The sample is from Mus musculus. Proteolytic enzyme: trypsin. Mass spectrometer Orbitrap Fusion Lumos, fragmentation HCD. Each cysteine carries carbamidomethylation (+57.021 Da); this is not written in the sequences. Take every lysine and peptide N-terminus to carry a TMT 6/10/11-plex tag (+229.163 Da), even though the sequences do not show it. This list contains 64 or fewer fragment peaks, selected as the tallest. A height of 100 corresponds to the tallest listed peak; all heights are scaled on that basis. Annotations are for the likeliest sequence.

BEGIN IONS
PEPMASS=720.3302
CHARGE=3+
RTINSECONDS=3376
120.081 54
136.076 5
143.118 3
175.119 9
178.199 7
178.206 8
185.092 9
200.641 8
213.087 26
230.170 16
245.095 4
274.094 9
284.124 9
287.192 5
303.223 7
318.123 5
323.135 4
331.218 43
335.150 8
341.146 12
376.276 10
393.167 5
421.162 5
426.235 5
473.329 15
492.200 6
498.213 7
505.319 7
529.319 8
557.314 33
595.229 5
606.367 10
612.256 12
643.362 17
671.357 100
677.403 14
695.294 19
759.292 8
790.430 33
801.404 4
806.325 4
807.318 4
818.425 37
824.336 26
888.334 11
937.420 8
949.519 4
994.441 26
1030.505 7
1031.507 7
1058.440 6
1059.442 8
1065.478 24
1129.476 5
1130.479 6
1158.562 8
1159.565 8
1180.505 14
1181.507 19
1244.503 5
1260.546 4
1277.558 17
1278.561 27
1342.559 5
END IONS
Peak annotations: y1 +R = 175.119, y2 +C = 335.150, y3 +Y = 498.213, y4 +N = 612.256, y5 +M(+15.99) = 759.292, y6 +E = 888.334, y8 +GL = 1058.440, y9 +A = 1129.476, y10 +D = 1244.503, b1 +T = 331.218, b3 +PE = 557.314, b4 +N = 671.357, b5 +F = 818.425, b7 +PD = 1030.505, b9 +AG = 1158.562, y2-NH3 = 318.123, y4-NH3 = 595.229, y5-CH4SO = 695.294, y6-CH4SO = 824.336, y7-CH4SO = 937.420, y8-CH4SO = 994.441, y9-CH4SO = 1065.478, y10-CH4SO = 1180.505, y11-CH4SO = 1277.558, b5-NH3 = 801.404, a1 = 303.223, a3 = 529.319, a4 = 643.362, a5 = 790.430, internal PD-CO = 185.092, internal PD = 213.087, internal PDA = 284.124, internal PEN-H2O = 323.135, internal PEN = 341.146, Imm-F = 120.081, Imm-Y = 136.076, intact tag = 230.170, b7 iso1 = 1031.507, y8 iso1 = 1059.442, y9 iso1 = 1130.479, b9 iso1 = 1159.565, y10-CH4SO iso1 = 1181.507, y11-CH4SO iso1 = 1278.561
Assignment: TPENFPDAGLEM(+15.99)NYCR
How sure: 0.99
Elemental formula: C89[13C]4H140N23[15N]O31S2
Calculated mass: 2157.9662 Da
Error: +1.2 ppm
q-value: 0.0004
Protein: Plasminogen (Plg, P20918)
Protein positions: 412-427
Taxon: Mus musculus
Observed mass: 2157.969 Da
Order not shown by the fragments: P2-E3